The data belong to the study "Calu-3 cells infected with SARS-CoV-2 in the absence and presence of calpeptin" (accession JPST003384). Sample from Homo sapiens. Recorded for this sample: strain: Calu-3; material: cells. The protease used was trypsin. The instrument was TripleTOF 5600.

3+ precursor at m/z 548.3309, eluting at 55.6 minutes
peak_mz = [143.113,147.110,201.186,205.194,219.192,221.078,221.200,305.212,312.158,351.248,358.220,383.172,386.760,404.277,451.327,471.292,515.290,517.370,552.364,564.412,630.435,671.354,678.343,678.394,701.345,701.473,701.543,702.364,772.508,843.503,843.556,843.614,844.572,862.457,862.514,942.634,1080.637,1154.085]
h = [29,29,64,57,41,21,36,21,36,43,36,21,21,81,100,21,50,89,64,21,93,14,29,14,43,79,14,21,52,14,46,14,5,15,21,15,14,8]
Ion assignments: 451.33 y1, 517.37 b2, 404.28 b1, 701.47 b4, 552.36 y2, 772.51 b5, 843.56 b6, 305.21 tag ion, 942.63 b7
Best match: (itraq8)-VLLAAAVC(mmts)TK(itraq8)
Posterior probability: 0.99
Elemental formula: C59[13C]14H131N17[15N]2O18S2
Calculated monoisotopic mass: 1641.9771 Da
Bond coverage: 8 of 9
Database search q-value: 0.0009
Source protein: Coatomer subunit delta (ARCN1, P48444)
Precursor neutral mass: 1641.971 Da
Residues whose order the peaks leave open: L3-A4